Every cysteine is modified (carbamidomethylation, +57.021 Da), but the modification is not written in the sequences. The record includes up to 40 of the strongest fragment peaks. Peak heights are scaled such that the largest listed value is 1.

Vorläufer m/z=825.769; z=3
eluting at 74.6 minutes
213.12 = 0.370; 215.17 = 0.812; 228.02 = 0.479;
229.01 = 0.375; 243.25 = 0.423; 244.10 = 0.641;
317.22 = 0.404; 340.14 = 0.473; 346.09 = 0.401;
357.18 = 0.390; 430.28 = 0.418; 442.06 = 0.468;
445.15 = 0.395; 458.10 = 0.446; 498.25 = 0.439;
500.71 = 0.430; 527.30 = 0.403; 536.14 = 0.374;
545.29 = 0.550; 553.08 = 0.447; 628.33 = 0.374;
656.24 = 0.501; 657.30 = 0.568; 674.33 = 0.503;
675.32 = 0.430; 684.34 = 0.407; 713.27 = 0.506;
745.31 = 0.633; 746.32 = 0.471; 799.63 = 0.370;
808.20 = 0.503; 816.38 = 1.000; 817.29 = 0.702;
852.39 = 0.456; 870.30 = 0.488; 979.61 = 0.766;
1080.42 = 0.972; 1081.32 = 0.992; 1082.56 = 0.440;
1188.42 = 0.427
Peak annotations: 317.22 = y3 +GIK | 430.28 = y4 +L | 545.29 = y5 +D | 674.33 = y6 +E | 745.31 = y7 +A | 816.38 = y8 +A | 979.61 = y9 +Y | 215.17 = b2 +TI | 458.10 = b4 +DQ | 684.34 = b6 +LL | 870.30 = b8 +DA
Rank 1: TIDQLLDAPLESVTYAAEDLGIK
Match confidence: 0.99
Mods: none
Chemical formula: C110H179N25O39
Theoretical neutral mass: 2474.2792 Da
Bonds covered: 11 of 22
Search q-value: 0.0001
Source protein: Uncharacterized protein YunC (yunC, O32132)
Precursor neutral mass: 2474.285 Da

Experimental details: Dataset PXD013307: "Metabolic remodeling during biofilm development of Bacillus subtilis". Organism of origin: Bacillus subtilis subsp. subtilis NCIB 3610 = ATCC 6051 = DSM 10. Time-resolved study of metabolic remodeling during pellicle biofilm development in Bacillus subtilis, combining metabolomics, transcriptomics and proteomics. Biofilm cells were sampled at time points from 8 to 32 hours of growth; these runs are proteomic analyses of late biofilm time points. The sample: strain: NCIB 3610; material: pellicle biofilm cells; time: 28 h. Digest: trypsin. The spectra were recorded with HCD fragmentation. Fragments were measured at unit resolution, so match them within 0.5 m/z.